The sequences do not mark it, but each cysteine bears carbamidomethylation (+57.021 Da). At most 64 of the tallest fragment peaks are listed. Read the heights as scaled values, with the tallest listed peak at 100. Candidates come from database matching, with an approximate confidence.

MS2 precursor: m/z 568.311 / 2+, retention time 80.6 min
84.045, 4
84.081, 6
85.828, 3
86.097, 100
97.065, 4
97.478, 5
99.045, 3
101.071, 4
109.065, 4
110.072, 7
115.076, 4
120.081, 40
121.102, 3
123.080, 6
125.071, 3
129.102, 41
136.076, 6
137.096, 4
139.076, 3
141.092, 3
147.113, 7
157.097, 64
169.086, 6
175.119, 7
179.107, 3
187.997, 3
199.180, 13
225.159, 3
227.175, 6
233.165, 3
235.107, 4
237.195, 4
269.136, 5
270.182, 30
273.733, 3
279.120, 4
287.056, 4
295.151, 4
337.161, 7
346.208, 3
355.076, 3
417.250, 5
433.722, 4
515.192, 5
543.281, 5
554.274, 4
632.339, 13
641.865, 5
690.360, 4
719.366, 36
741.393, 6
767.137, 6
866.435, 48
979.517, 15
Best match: (carb)-LLFSNTAAQK
P(correct): 0.99
Runners-up: n/a
Matched intensity: 71%
Backbone bonds with an ion: 7 of 9
Organism: Homo sapiens
Observed mass: 1134.607 Da
Order taken from the database: N5-T6, A8-Q9
Fragment assignments: 147.11 y1 +K, 346.21 y3 +AQ, 632.34 y6 +NTA, 866.44 y8 +FS, 433.72 y8(2+), 979.52 y9 +L, 157.10 b1 +(carb)-L, 270.18 b2 +L, 417.25 b3 +F, 719.37 b6 +SNT, 129.10 a1, 235.11 int(FS), 84.05 Q-NH3 immonium, 84.08 K-NH3 immonium, 86.10 L/I immonium, 101.07 Q immonium, 120.08 F immonium

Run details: The sample derives from Homo sapiens. Experimental condition: strain: U2OS; extract: His10-SUMO-2 conjugate purification (denaturing). The proteins underwent trypsin digestion. Fragmentation technique: HCD.